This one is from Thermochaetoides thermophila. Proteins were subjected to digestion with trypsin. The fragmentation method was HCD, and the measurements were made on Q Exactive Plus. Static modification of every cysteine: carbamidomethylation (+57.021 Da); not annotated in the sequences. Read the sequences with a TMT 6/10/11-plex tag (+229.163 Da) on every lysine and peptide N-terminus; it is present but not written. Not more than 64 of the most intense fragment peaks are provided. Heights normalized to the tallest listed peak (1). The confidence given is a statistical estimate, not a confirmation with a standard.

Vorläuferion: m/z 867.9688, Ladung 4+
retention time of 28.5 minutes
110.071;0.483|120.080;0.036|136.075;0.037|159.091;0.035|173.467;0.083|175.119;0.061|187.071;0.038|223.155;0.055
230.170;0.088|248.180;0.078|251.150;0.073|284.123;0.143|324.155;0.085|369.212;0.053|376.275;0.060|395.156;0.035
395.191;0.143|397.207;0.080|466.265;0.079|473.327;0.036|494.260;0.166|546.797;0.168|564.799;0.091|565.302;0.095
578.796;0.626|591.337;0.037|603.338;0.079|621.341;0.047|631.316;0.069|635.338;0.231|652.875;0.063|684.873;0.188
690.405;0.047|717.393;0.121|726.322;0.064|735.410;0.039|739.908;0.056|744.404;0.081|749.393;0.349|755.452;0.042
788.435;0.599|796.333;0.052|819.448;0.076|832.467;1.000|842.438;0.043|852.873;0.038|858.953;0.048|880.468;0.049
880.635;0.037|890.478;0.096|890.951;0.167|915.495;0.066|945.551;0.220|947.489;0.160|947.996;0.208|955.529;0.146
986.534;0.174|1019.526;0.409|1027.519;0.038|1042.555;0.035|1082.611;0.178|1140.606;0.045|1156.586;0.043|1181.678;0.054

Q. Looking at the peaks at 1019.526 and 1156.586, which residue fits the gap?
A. The two peaks differ by 137.060; this matches histidine (H), residue mass 137.059.

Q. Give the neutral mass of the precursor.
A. 3467.846 Da. Working: subtract the proton mass 1.00728 from the m/z, then multiply by 4.

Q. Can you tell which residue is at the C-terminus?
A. Arginine (R)

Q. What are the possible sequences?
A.
  M[Oxidation]TIVEAEHIVEPGEIPPEAVHLPGIYVQR | 90%

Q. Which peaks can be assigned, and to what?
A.
- 110.07: H immonium
- 136.08: Y immonium
- 175.12: y1
- 187.07: int. GE
- 223.16: int. HI-28
- 230.17: tag ion
- 251.15: int. HI
- 284.12: int. EPG
- 324.16: int. PPE
- 395.19: int. PPEA
- 397.21: int. PGEI
- 494.26: int. PGEIP
- 578.80: b8^2
- 591.34: b3
- 631.32: int. PPEAVH
- 635.34: b9^2
- 684.87: b10^2
- 690.41: b4
- 735.41: y6
- 739.91: y13^2
- 749.39: b11^2
- 755.45: b5-64
- 788.44: y14^2
- 819.45: b5
- 832.47: y7
- 890.48: b6
- 890.95: b14^2
- 945.55: y8
- 947.49: b15^2
- 948.00: b15^2 M+1
- 955.53: b7-64
- 986.53: y18^2
- 1019.53: b7
- 1082.61: y9
- 1156.59: b8
- 1181.68: y10

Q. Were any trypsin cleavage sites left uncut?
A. Missed sites: 0.